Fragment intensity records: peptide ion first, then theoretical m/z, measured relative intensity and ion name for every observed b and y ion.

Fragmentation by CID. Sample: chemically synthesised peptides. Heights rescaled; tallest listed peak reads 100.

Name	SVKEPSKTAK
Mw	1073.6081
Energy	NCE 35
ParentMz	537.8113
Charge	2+
peak;mz;Rel. Int. (%);Ion
1;187.1077;3.0;b2
2;218.1499;2.0;y2
3;315.2027;7.0;b3
4;316.1923;2.0;y6 2+
5;319.1976;6.0;y3
6;378.7162;1.0;b7 2+
7;380.7136;2.0;y7 2+
8;429.2400;3.0;b8 2+
9;444.2453;45.0;b4
10;444.7611;100.0;y8 2+
11;464.7585;2.0;b9 2+
12;494.2953;7.0;y9 2+
13;628.3301;3.0;b6
14;631.3774;87.0;y6
15;756.4250;5.0;b7
16;760.4199;33.0;y7
17;888.5149;17.0;y8
18;928.5098;8.0;b9
//

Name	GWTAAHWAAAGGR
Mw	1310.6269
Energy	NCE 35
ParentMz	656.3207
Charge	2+
peak;mz;Rel. Int. (%);Ion
1;232.1404;1.6;y2
2;244.1080;7.9;b2
3;289.1619;6.3;y3
4;312.6481;3.2;b6 2+
5;345.1557;7.9;b3
6;360.1990;9.5;y4
7;413.2094;15.9;y8 2+
8;416.1928;3.2;b4
9;431.2361;20.6;y5
10;441.2063;3.2;b8 2+
11;448.7279;7.9;y9 2+
12;476.7249;1.6;b9 2+
13;484.2465;12.7;y10 2+
14;487.2299;6.3;b5
15;502.2732;41.3;y6
16;512.2434;4.8;b10 2+
17;534.7703;38.1;y11 2+
18;540.7542;3.2;b11 2+
19;569.2649;3.2;b12 2+
20;624.2889;100.0;b6
21;627.8100;15.9;y12 2+
22;688.3525;61.9;y7
23;810.3682;23.8;b7
24;825.4114;71.4;y8
25;881.4053;12.7;b8
26;896.4485;28.6;y9
27;952.4424;11.1;b9
28;967.4857;19.0;y10
29;1023.4796;9.5;b10
30;1068.5333;11.1;y11
31;1080.5010;3.2;b11
32;1137.5225;3.2;b12
//

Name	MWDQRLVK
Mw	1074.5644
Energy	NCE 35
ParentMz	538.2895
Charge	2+
peak;mz;Rel. Int. (%);Ion
1;246.1812;8.0;y2
2;318.1271;21.8;b2
3;322.2161;9.2;y5 2+
4;359.2653;10.3;y3
5;379.7296;8.0;y6 2+
6;415.7025;10.3;b6 2+
7;433.1540;33.3;b3
8;465.2367;9.2;b7 2+
9;472.7693;50.6;y7 2+
10;515.3664;28.7;y4
11;561.2126;1.1;b4
12;643.4250;71.2;y5
13;717.3137;10.3;b5
14;758.4519;87.4;y6
15;830.3978;26.4;b6
16;929.4662;100.0;b7
17;944.5312;17.2;y7
//

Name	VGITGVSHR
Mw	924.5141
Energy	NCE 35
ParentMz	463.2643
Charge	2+
peak;mz;Rel. Int. (%);Ion
1;157.0972;3.0;b2
2;175.1190;9.0;y1
3;270.1812;9.0;b3
4;278.1535;4.0;y5 2+
5;312.1779;9.0;y2
6;328.6774;52.0;y6 2+
7;371.2289;24.0;b4
8;376.2085;6.0;b8 2+
9;385.2194;34.0;y7 2+
10;399.2099;53.0;y3
11;413.7301;68.0;y8 2+
12;428.2504;9.0;b5
13;498.2783;21.0;y4
14;527.3188;9.0;b6
15;555.2997;96.0;y5
16;614.3508;1.0;b7
17;656.3475;100.0;y6
18;751.4097;7.0;b8
19;769.4315;7.0;y7
20;826.4530;6.0;y8
//

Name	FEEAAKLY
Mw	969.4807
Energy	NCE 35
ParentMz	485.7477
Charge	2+
peak;mz;Rel. Int. (%);Ion
1;182.0812;13.0;y1
2;277.1183;61.0;b2
3;295.1652;12.0;y2
4;395.2107;3.0;b7 2+
5;406.1609;15.0;b3
6;423.2602;10.0;y3
7;477.1980;22.0;b4
8;494.2973;13.0;y4
9;548.2351;8.0;b5
10;565.3344;29.0;y5
11;676.3301;21.0;b6
12;694.3770;100.0;y6
13;789.4141;27.0;b7
14;823.4196;5.0;y7
//